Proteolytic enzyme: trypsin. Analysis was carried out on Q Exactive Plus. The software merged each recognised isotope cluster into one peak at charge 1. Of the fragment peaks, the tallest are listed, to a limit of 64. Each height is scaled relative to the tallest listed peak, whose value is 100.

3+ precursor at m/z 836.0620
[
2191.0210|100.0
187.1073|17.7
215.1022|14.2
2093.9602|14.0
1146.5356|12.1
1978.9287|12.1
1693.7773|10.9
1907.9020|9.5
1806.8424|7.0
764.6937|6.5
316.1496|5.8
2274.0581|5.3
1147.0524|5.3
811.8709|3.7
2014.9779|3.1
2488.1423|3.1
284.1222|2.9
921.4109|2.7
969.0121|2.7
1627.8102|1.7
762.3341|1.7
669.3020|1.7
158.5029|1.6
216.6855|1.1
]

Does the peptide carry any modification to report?
Negative.

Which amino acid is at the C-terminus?
Arginine, symbol R.

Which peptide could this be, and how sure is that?
DVTPDATLAVADREMPGFGEQMR 0.99

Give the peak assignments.
2191.02 y20 | 187.11 a2 | 215.10 b2 | 2093.96 y19 | 1146.54 y21++ | 1978.93 y18 | 1693.78 y15 | 1907.90 y17 | 1806.84 y16 | 764.69 y21+++ | 316.15 b3 | 2274.06 y21-H2O | 811.87 y14++ | 284.12 internal PDA | 921.41 y8 | 762.33 y13++ | 669.30 y11++